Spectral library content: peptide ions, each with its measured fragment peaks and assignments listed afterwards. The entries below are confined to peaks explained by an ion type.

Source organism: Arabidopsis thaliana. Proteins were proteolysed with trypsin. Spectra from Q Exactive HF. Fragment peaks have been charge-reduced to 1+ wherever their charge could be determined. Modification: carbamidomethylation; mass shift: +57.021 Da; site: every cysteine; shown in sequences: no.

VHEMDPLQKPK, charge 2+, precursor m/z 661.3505
110.072 ... 0.13 immonium H
129.102 ... 0.24 y1-H2O
147.113 ... 0.06 y1
209.140 ... 0.19 a2
226.155 ... 0.11 y2-H2O
237.135 ... 1.00 b2
244.166 ... 0.53 y2
257.162 ... 0.07 int. QK
267.109 ... 0.07 int. HE
339.202 ... 0.10 int. PLQ
366.177 ... 0.47 b3
372.260 ... 0.16 y3
467.298 ... 0.14 int. PLQK
497.221 ... 0.04 b4
500.321 ... 0.02 y4
513.176 ... 0.11 int. HEMD
603.297 ... 0.05 y10-NH3++
611.816 ... 0.63 y10++
612.241 ... 0.22 b5
710.457 ... 0.60 y6
822.378 ... 0.05 b7
950.442 ... 0.13 b8
956.518 ... 0.25 y8
1067.554 ... 0.07 y9-H2O
1078.541 ... 0.08 b9
1085.567 ... 0.71 y9
Reliability: 99%

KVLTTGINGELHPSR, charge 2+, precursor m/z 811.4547
175.119 ... 0.01 y1
228.171 ... 0.01 b2
313.259 ... 0.01 a3
323.244 ... 0.02 b3-H2O
341.253 ... 0.03 b3
359.203 ... 0.13 y3
424.290 ... 0.02 b4-H2O
442.302 ... 0.02 b4
496.263 ... 0.03 y4
525.339 ... 0.01 b5-H2O
543.350 ... 0.01 b5
609.347 ... 0.02 y5
713.455 ... 0.02 b7
795.412 ... 0.03 y7
909.452 ... 0.08 y8
1022.537 ... 0.02 y9
1079.559 ... 0.11 y10
1126.646 ... 0.01 b11
1180.605 ... 0.12 y11
1263.699 ... 0.04 b12
1281.654 ... 0.16 y12
1376.722 ... 0.02 y13-H2O
1394.738 ... 0.21 y13
1493.811 ... 0.05 y14
1621.903 ... 1.00 parent
Reliability: 99%

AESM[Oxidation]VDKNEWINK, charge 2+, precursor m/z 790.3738
129.102 ... 0.12 y1-H2O
130.087 ... 0.03 y1-NH3
147.113 ... 0.07 y1
159.092 ... 0.08 immonium W
173.092 ... 0.05 a2
201.087 ... 0.06 b2
235.074 ... 0.03 int. SM[Oxidation]
243.145 ... 0.03 y2-H2O
244.129 ... 0.08 y2-NH3
261.155 ... 0.32 y2
270.108 ... 0.03 b3-H2O
288.117 ... 0.04 b3
374.239 ... 0.08 y3
417.142 ... 0.04 b4-H2O
435.153 ... 0.04 b4
449.166 ... 0.01 int. SM[Oxidation]VD
506.228 ... 0.02 a5
534.222 ... 0.02 b5
560.321 ... 0.05 y4
649.246 ... 0.02 b6
671.349 ... 0.01 y5-H2O
681.323 ... 0.02 y11-H2O++
689.356 ... 0.02 y5
722.851 ... 0.01 y12-CH4SO++
754.849 ... 0.02 y12++
781.371 ... 0.05 parent-H2O++
786.375 ... 0.03 y6-NH3
803.397 ... 0.05 y6
891.382 ... 0.02 b8
931.508 ... 0.04 y7
1020.426 ... 0.09 b9
1029.483 ... 0.01 y8-NH3
1046.527 ... 0.11 y8
1145.591 ... 0.06 y9
1206.510 ... 0.09 b10
1255.596 ... 0.03 b11-CH4SO
1292.610 ... 0.04 y10
1315.664 ... 0.11 y11-CH4SO
1319.585 ... 0.08 b11
1379.661 ... 0.22 y11
1579.737 ... 1.00 parent
Reliability: 99%

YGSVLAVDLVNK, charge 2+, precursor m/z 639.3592
129.103 ... 0.19 y1-H2O
130.086 ... 0.08 y1-NH3
136.076 ... 0.69 immonium Y
147.113 ... 0.16 y1
159.113 ... 0.17 int. SV-CO
169.097 ... 0.11 int. SV-H2O
185.129 ... 0.08 int. LA
187.108 ... 0.09 int. SV
193.097 ... 0.09 a2
221.092 ... 0.37 b2
244.130 ... 0.12 y2-NH3
261.155 ... 0.36 y2
290.114 ... 0.41 b3-H2O
308.124 ... 0.45 b3
328.185 ... 0.07 int. VDL
360.223 ... 0.15 y3
379.199 ... 0.23 a4
389.182 ... 0.22 b4-H2O
399.222 ... 0.18 int. LAVD
407.192 ... 0.08 b4
473.310 ... 0.14 y4
588.338 ... 0.21 y5
687.405 ... 0.41 y6
758.437 ... 1.00 y7
871.525 ... 0.86 y8
970.586 ... 0.14 y9
1057.632 ... 0.09 y10
1114.646 ... 0.20 y11
Reliability: 99%

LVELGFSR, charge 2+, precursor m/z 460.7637
72.081 ... 0.20 immonium V
86.097 ... 0.57 immonium L/I
102.055 ... 0.01 immonium E
120.081 ... 0.09 immonium F
175.118 ... 0.08 y1
185.165 ... 1.00 a2
201.124 ... 0.04 int. VE-CO
213.160 ... 0.41 b2
215.139 ... 0.03 int. EL-CO
225.123 ... 0.01 int. EL-H2O
229.118 ... 0.06 int. VE
243.134 ... 0.02 int. EL
245.124 ... 0.01 y2-NH3
262.151 ... 0.07 y2
342.202 ... 0.12 b3
409.217 ... 0.04 y3
466.241 ... 0.32 y4
579.325 ... 0.27 y5
690.355 ... 0.06 y6-H2O
691.347 ... 0.03 y6-NH3
708.368 ... 0.76 y6
807.435 ... 0.08 y7
Reliability: 99%

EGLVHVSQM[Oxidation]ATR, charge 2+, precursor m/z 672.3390
110.072 ... 0.18 immonium H
159.076 ... 0.12 a2
175.118 ... 0.15 y1
187.072 ... 0.63 b2
300.156 ... 0.30 b3
508.284 ... 0.11 a5
518.267 ... 0.11 b5-H2O
536.282 ... 0.21 b5
622.288 ... 0.09 y5
635.343 ... 0.14 b6
645.334 ... 0.18 y6-CH4SO
709.333 ... 0.37 y6
744.395 ... 0.19 y7-CH4SO
808.401 ... 0.27 y7
881.453 ... 0.46 y8-CH4SO
945.455 ... 1.00 y8
980.519 ... 0.08 y9-CH4SO
1044.514 ... 0.17 y9
1214.616 ... 0.13 y11
Reliability: 99%